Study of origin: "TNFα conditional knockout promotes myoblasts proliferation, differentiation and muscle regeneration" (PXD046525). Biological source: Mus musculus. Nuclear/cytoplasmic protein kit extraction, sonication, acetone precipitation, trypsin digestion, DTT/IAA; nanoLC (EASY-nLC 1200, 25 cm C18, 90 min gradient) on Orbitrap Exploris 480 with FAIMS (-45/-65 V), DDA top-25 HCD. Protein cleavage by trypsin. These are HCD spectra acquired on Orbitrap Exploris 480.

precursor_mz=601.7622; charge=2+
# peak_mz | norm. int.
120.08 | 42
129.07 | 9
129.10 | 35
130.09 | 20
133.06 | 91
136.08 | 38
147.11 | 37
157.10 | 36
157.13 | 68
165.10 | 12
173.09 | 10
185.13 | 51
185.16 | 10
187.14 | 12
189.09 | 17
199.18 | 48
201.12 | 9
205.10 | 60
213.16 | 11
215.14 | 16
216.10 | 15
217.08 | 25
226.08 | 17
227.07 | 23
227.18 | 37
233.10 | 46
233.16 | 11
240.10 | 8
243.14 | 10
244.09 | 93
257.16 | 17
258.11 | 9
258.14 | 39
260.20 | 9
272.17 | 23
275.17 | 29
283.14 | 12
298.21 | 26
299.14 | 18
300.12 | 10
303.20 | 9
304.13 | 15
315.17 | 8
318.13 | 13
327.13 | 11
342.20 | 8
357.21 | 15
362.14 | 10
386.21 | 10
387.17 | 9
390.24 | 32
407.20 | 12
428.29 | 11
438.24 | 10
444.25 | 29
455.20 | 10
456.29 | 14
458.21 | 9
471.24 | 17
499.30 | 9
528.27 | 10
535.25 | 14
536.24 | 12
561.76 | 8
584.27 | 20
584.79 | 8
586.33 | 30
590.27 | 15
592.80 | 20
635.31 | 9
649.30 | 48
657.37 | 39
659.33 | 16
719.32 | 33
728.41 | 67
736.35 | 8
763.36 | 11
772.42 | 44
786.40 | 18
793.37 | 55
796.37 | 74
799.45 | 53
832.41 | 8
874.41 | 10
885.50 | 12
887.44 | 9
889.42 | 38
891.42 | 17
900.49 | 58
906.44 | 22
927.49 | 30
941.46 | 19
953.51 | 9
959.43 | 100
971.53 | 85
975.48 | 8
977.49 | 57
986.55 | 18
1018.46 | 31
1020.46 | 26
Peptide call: DQYFNQMEK
Conf.: 99%
Not ruled out: none
Modified residues: none | Theoretical neutral mass: 1201.5074 Da | Bonds covered: 5 of 8 | Precursor neutral mass: 1201.510 Da | Cleavage: one end was not made by the enzyme | Residues whose order the peaks leave open: D1-Q2, N5-Q6, M7-E8
Fragment ions: 120.08 (imm F) | 129.10 (y1-H2O) | 130.09 (y1-NH3) | 136.08 (imm Y) | 147.11 (y1) | 216.10 (a2) | 226.08 (b2-H2O) | 227.07 (b2-NH3) | 244.09 (b2) | 258.14 (y2-H2O) | 407.20 (y3) | 649.30 (y5) | 796.37 (y6) | 959.43 (y7)